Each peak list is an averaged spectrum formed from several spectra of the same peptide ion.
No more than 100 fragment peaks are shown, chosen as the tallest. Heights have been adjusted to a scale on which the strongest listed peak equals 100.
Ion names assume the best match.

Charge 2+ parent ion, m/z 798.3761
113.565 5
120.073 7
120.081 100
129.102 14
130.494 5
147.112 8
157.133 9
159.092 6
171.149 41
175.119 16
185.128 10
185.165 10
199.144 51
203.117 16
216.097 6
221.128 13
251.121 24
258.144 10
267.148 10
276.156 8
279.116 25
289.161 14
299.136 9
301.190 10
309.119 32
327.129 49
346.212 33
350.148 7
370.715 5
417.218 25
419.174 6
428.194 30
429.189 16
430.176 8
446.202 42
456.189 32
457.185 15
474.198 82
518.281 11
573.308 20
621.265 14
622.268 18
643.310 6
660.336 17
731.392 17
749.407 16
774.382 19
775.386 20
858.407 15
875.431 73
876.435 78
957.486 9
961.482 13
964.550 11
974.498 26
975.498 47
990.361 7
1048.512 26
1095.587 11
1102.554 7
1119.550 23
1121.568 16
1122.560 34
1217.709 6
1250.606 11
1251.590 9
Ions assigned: 175.12 (y1 +R), 289.16 (y2 +N), 417.22 (y3 +Q), 573.31 (y5 +GV), 660.34 (y6 +S), 876.44 (y8 +TN(deam)), 975.50 (y9 +V), 1122.56 (y10 +F), 327.13 (b3 +Q(pyro)NT), 474.20 (b4 +F), 621.27 (b5 +F), 643.31 (y6-NH3), 858.41 (y8-H2O), 957.49 (y9-H2O), 1251.59 (y11-H2O), 309.12 (b3-H2O), 456.19 (b4-H2O), 299.14 (a3), 446.20 (a4), 216.10 (internal-NT), 120.08 (imm. F), 457.19 (b4-H2O 13C)
Proposed sequence: Q(pyro)NTFFVTN(deam)SGVQNR
Posterior probability: 0.99
Modified residues: cyclisation to pyroglutamate on Q1 and deamidation on N8; Monoisotopic mass: 1594.7376 Da; Bonds covered: 9 of 13; Protein: Putative acyl-CoA thioester hydrolase YbhC (ybhC, P46130); Residues: 251-264; Species: Escherichia coli; Order not shown by the fragments: Q1-T3, T7-N8, G10-V11

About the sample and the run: Sampled organism(s): Escherichia coli. These are HCD spectra.